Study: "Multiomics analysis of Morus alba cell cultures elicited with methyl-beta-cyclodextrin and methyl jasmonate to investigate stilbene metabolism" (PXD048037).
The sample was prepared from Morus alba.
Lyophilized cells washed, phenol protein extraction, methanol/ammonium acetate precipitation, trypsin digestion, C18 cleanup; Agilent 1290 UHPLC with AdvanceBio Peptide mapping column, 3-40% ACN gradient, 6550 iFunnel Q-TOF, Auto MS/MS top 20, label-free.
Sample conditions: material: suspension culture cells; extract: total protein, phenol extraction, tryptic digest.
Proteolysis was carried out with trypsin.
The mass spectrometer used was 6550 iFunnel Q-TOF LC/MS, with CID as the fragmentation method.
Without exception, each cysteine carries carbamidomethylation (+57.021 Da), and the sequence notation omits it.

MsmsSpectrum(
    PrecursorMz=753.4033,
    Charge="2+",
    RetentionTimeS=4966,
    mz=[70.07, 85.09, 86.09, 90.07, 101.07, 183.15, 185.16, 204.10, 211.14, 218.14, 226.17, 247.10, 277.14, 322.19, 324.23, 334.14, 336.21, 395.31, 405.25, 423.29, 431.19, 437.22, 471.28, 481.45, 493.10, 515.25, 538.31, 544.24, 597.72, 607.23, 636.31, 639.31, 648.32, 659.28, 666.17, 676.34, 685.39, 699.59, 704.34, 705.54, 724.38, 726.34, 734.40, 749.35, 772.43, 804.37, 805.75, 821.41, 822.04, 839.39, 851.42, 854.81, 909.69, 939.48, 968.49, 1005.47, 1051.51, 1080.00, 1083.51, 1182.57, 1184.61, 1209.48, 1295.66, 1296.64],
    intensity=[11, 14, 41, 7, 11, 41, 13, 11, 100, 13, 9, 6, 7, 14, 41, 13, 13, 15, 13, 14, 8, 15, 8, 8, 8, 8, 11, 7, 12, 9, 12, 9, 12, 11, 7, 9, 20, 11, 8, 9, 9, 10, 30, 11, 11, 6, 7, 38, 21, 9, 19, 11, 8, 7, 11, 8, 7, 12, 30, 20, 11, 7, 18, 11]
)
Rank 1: PIIVDFSPVTDFR
Confidence in the match: 0.99
Other contenders: -
Modified residues: none; Elemental formula: C71H108N16O20; Calculated mass: 1504.7926 Da; Mass error: -0.4 ppm; Intensity explained: 52%; Bonds covered: 8 of 12; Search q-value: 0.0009; Order not fixed by the main ion series: P1-I2, P8-T10, F12-R13
Identified fragments: 322.19 y2; 437.22 y3; 734.40 y6; 821.41 y7; 968.49 y8; 1083.51 y9; 1182.57 y10; 1295.66 y11; 648.32 y11++; 211.14 b2; 324.23 b3; 423.29 b4; 685.39 b6; 772.43 b7; 1184.61 b11; 804.37 y7-NH3; 183.15 a2; 70.07 P immonium; 86.09 L/I immonium